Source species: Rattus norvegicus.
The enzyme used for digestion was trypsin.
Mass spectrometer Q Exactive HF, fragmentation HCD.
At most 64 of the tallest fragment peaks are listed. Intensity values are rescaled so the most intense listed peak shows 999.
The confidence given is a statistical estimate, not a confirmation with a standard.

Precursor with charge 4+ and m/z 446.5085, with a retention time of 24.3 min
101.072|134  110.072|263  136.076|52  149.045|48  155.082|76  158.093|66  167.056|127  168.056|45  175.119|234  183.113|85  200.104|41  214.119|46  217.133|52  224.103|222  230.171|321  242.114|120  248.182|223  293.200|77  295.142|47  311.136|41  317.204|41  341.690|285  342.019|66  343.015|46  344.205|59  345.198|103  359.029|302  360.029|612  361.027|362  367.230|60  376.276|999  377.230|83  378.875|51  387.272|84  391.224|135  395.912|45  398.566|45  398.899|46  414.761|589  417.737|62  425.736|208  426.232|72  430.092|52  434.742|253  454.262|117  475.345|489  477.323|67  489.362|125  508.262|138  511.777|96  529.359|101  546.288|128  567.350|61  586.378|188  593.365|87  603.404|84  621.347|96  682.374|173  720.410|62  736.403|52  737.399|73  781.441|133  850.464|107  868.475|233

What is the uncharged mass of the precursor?
1782.005 Da, obtained as 4 × (m/z − 1.00728).

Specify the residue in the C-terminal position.
Lysine, written K.

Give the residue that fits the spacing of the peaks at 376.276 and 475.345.
The gap amounts to 99.069; the matching residue is valine (V) at residue mass 99.068.

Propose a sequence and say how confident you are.
#1 [TMT6plex]-SHIDVSPGSAQVK[TMT6plex] (confidence 0.99)

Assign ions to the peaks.
y1+ 376.276, y2+ 475.345, y3+ 603.404, b1+ 317.204, b2+ 454.262, b3+ 567.350, b4+ 682.374, b4++ 341.690, b5+ 781.441, b5++ 391.224, b6+ 868.475, b6++ 434.742, b8++ 511.777, y3-NH3+ 586.378, b6-H2O+ 850.464, b6-H2O++ 425.736, b9-H2O++ 546.288, int PG 155.082, int AQ 200.104, int SPG-H2O 224.103, int SPG 242.114, imm(Q) 101.072, imm(H) 110.072, intact tag 230.171

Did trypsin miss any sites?
Count: 0.

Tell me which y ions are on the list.
y1, y2 and y3.